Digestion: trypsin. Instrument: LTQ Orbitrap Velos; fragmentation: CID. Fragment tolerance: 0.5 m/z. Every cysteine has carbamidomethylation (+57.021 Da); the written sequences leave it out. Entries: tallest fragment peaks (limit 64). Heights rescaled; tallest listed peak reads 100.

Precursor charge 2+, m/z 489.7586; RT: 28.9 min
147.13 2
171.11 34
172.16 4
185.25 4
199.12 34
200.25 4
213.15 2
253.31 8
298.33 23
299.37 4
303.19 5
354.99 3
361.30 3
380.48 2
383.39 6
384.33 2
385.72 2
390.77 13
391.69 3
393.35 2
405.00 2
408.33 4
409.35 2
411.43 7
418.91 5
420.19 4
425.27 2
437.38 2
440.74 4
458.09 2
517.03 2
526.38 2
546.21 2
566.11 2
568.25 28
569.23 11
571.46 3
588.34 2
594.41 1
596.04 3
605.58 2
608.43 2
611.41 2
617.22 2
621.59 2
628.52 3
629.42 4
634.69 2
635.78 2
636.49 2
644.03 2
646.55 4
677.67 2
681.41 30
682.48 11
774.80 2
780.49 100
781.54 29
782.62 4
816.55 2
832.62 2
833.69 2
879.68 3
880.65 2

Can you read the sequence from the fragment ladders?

Precursor record: m/z 489.7586 | charge 2+ | neutral mass 977.503 Da.

Reading from the C-terminal end, the y series starts at water plus a proton (19.018):
y? 408.33: +389.31 = an open gap
y? 568.25: +159.92 = C(+57.02)
y? 681.41: +113.16 = L/I
y? 780.49: +99.08 = V
y? 879.68: +99.19 = V
Difference between MH+ and the last y ion: 98.83 = V

b ladder, read from the N-terminal end, beginning with a proton (1.007):
b2 199.12: +198.11 = possibly P + T, or V + V
b3 298.33: +99.21 = V
b4 411.43: +113.10 = L/I
b5 571.46: +160.03 = C(+57.02)
From the final b ion to the full peptide (MH+, water subtracted): 389.04 = an open gap

Putting the steps together: VVVLC[389.31]. This is not a full sequence. Any L could be I.

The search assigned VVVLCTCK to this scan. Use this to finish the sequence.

389.31 = TC[Carbamidomethyl]K (calculated 389.173)
The peptide's calculated mass is 977.504 Da.

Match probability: 99%
Peak assignments: 780.49 -> y6; 199.12 -> b2; 171.11 -> a2; 681.41 -> y5; 781.54 -> y6 iso1; 568.25 -> y4; 298.33 -> b3; 390.77 -> y6^2+; 682.48 -> y5 iso1; 569.23 -> y4 iso1; 411.43 -> b4; 383.39 -> a4; 408.33 -> y3; 571.46 -> b5; 879.68 -> y7; 409.35 -> y3 iso1; 880.65 -> y7 iso1